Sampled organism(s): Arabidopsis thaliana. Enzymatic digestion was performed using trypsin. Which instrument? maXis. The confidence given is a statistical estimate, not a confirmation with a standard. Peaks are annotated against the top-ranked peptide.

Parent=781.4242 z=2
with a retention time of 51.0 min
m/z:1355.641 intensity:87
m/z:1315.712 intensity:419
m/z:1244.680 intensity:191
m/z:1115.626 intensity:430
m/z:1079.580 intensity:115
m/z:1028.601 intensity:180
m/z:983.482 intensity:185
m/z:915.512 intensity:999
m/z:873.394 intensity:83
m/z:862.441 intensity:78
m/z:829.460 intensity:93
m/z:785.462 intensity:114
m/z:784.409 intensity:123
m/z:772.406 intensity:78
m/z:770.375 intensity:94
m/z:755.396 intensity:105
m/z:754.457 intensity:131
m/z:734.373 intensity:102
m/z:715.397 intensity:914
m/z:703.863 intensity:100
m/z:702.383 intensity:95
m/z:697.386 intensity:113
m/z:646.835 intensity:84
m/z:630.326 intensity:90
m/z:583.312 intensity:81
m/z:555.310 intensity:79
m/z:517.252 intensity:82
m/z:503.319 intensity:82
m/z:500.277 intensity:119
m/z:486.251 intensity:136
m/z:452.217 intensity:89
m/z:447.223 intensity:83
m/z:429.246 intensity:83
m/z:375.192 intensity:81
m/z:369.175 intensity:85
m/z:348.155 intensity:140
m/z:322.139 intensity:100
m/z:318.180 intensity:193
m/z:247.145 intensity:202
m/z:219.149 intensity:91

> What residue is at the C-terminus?
K = lysine.

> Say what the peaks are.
{"503.319": "y5", "715.397": "y7", "915.512": "y9", "1028.601": "y10", "1115.626": "y11", "1244.680": "y12", "1315.712": "y13", "247.145": "b2", "318.180": "b3", "447.223": "b4", "734.373": "b7", "697.386": "y7-H2O", "219.149": "a2", "348.155": "internal FAE"}

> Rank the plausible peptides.
VFAESISLPDGTVVK (high, 99%)

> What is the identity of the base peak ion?
The peak at m/z 915.512 is assigned to y9, which represents the last 9 residues (SLPDGTVVK), charge 1+.

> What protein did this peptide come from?
Peroxisomal ATPase PEX1 (PEX1, Q9FNP1), residues 82 to 96; number of other genes with the same peptide: 3.

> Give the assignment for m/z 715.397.
That's y7 at m/z 715.397, in other words the last 7 residues (PDGTVVK), charge 1+.